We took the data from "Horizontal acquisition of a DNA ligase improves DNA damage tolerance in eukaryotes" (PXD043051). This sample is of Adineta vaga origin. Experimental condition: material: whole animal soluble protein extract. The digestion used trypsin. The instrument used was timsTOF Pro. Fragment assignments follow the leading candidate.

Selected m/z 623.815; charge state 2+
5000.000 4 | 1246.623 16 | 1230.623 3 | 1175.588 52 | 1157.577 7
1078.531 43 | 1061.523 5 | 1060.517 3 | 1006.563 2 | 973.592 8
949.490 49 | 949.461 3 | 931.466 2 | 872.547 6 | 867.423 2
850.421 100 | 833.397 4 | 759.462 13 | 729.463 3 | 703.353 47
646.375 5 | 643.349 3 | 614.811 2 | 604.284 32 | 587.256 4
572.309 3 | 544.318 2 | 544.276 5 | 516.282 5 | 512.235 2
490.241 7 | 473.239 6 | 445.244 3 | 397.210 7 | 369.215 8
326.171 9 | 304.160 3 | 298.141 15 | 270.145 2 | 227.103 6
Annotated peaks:
mz,ion
227.103,internal-PE
270.145,a3
298.141,b3
304.160,y2
326.171,internal-PEV
369.215,a4
397.210,b4
473.239,internal-PEVF
490.241,y3
516.282,a5
544.276,b5
572.309,internal-PEVFV
587.256,y4-NH3
604.284,y4
614.811,precursor-H2O++
643.349,b6
703.353,y5
833.397,y6-NH3
850.421,y6
949.490,y7
1060.517,y8-H2O
1078.531,y8
1157.577,y9-H2O
1175.588,y9
1246.623,precursor
Peptide call: APEVFVNWER
Confidence: 99%
Could also be: none
Molecular formula: C58H83N15O16
Theoretical neutral mass: 1245.6142 Da
Explained intensity: 87%
Bonds covered: 8 of 9
Measured neutral mass: 1245.615 Da
Residues the ladder does not order: E9-R10